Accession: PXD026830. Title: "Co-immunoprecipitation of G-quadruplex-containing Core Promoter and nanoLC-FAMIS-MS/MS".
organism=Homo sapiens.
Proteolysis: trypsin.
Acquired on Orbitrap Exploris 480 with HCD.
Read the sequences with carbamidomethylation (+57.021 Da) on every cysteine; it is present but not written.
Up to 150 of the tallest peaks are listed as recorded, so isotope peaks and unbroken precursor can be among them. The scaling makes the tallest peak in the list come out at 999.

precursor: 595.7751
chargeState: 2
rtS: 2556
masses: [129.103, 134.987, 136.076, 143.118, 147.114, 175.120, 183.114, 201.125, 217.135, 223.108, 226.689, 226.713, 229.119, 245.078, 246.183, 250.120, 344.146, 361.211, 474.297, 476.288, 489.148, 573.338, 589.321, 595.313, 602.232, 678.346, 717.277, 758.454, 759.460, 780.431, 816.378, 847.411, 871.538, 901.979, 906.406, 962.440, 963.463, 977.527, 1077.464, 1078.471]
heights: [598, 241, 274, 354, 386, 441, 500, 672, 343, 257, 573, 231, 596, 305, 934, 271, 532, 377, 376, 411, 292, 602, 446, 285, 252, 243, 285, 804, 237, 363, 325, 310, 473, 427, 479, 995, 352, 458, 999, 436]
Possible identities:
- LDDEEDLDVK (prob. 99%)
Formula: C49H79N11O23; Calculated monoisotopic mass: 1189.5350 Da; Precursor mass error: +0.5 ppm; Cleavages seen: 8 of 9; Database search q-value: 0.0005; Organism: Homo sapiens; Precursor neutral mass: 1189.536 Da
Annotation: y1-H2O (129.103), y1 (147.114), a2 (201.125), b2 (229.119), DE internal (245.078), y2 (246.183), b3 (344.146), y3 (361.211), y4 (474.297), DDEE internal (489.148), y5 (589.321), b5 (602.232), y7 (847.411), y8 (962.440), y9 (1077.464), y9 13C (1078.471)